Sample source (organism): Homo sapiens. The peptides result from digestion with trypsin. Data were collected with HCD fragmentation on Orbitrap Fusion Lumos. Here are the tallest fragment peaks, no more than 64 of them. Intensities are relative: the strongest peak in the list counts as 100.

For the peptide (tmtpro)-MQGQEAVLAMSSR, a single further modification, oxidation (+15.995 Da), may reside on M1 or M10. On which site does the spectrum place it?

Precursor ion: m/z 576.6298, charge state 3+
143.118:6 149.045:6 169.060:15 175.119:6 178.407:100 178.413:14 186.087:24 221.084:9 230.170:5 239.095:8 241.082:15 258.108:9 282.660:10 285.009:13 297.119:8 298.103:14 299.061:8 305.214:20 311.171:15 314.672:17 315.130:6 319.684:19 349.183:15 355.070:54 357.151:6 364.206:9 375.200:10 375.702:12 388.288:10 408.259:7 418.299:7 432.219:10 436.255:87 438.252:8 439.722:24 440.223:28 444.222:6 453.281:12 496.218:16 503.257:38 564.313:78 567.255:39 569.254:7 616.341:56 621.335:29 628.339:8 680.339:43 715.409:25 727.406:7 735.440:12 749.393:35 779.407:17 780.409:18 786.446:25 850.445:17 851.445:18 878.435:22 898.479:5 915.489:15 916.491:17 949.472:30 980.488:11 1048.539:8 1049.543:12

M10, not M1, is consistent with b1 at 436.255, b2 at 564.313 and y6 at 680.339. The modification is placed on M10, which gives (tmtpro)-MQGQEAVLAM(ox)SSR.

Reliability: 99%
Fragment ions: 175.12: y1, 297.12: int GQE-18, 305.21: whole tag, 315.13: int GQE, 349.18: y3, 408.26: a1, 432.22: y4-64, 436.26: b1, 496.22: y4, 503.26: y5-64, 564.31: b2, 567.26: y5, 616.34: y6-64, 621.34: b3, 680.34: y6, 715.41: y7-64, 749.39: b4, 779.41: y7, 786.45: y8-64, 850.45: y8, 851.45: y8+i, 878.44: b5, 915.49: y9-64, 916.49: y9-64+i, 949.47: b6, 1048.54: b7